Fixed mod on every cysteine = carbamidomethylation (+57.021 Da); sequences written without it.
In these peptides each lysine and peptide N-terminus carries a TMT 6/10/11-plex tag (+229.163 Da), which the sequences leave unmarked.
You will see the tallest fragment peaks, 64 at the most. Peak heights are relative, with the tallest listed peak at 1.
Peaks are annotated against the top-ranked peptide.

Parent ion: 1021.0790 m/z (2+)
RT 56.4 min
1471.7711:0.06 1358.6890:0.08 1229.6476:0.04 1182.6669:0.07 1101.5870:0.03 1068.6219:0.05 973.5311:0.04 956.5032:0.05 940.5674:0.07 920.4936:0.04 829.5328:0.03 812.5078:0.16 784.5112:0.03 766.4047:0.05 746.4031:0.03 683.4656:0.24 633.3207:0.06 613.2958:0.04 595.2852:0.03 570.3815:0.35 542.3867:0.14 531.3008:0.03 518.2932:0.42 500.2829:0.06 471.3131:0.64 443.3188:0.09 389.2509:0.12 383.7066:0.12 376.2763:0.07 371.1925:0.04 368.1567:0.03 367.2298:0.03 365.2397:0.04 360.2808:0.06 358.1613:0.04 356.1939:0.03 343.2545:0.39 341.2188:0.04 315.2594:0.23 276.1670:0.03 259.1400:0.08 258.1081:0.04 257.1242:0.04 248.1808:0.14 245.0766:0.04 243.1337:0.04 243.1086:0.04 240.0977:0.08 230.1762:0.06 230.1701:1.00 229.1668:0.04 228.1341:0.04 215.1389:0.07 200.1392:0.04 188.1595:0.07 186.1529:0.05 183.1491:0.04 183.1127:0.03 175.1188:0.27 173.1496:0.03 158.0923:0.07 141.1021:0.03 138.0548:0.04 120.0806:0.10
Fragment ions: {"175.1188": "y1 +R", "276.1670": "y2 +T", "389.2509": "y3 +L", "518.2932": "y4 +E", "633.3207": "y5 +D", "746.4031": "y6 +I", "973.5311": "y8 +NI", "1101.5870": "y9 +Q", "1229.6476": "y10 +Q", "1358.6890": "y11 +E", "1471.7711": "y12 +I", "343.2545": "b1 +L", "471.3131": "b2 +Q", "570.3815": "b3 +V", "683.4656": "b4 +I", "812.5078": "b5 +E", "940.5674": "b6 +Q", "1068.6219": "b7 +Q", "1182.6669": "b8 +N", "158.0923": "y1-NH3", "259.1400": "y2-NH3", "500.2829": "y4-H2O", "956.5032": "y8-NH3", "315.2594": "a1", "443.3188": "a2", "542.3867": "a3", "784.5112": "a5", "200.1392": "int(QV-CO)", "215.1389": "int(LT)", "228.1341": "int(QV)", "240.0977": "int(EQ-H2O)", "243.1086": "int(QN)", "243.1337": "int(IE)", "245.0766": "int(DE)", "257.1242": "int(QQ)", "258.1081": "int(EQ)", "341.2188": "int(QVI)", "356.1939": "int(QNI)", "358.1613": "int(IDE)", "371.1925": "int(IEQ)", "230.1701": "whole tag"}
Sequences that fit: {"LQVIEQQNIIDELTR": "almost certain, 99%"}
Chemical formula: C86[13C]4H154N23[15N]O29
Calculated mass: 2040.1418 Da
Matched intensity: 82%
From protein: Janus kinase and microtubule interacting protein 2 (Jakmip2, A0A0G2JT21)
Taxon: Rattus norvegicus

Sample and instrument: The analysed material came from Rattus norvegicus. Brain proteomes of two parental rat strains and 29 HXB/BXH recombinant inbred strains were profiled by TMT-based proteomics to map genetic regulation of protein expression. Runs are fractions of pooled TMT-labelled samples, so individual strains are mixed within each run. Sample details: material: whole brain. The protease used was trypsin. Recorded with HCD fragmentation (instrument: Orbitrap Fusion).